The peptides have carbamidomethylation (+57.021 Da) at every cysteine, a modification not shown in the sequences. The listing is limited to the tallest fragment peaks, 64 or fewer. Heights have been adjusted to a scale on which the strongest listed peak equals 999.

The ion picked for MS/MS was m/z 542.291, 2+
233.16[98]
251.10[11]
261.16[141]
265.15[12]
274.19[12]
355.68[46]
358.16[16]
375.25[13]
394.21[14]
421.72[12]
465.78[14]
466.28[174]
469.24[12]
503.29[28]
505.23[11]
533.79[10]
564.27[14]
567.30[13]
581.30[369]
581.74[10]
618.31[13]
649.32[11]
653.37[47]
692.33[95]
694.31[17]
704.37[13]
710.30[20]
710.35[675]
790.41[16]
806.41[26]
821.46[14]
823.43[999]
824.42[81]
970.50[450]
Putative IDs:
* LFLEDYKR [0.99]
Share of listed intensity explained: 90% | Bond coverage: 5 of 7 | Organism: Akkermansia muciniphila | Observed mass: 1082.567 Da | Specificity: one end was not made by the enzyme
Marked peaks: 823.43 y6, 710.35 y5, 970.50 y7, 581.30 y4, 466.28 y3, 261.16 b2, 233.16 a2, 692.33 y5-18, 355.68 y5^2+, 503.29 b4, 806.41 y6-17, 358.16 internal LED, 564.27 y4-17, 618.31 b5, 505.23 internal FLED, 533.79 p-17^2+

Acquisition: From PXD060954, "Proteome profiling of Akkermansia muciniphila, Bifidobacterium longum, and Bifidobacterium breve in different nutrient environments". Sample from Akkermansia muciniphila ATCC BAA-835. Recorded for this sample: strain: ATCC BAA-835; treatment: monoculture; medium: BHI base medium; material: cell pellet; time: 24 h. The protease here was trypsin. Instrument | timsTOF Pro.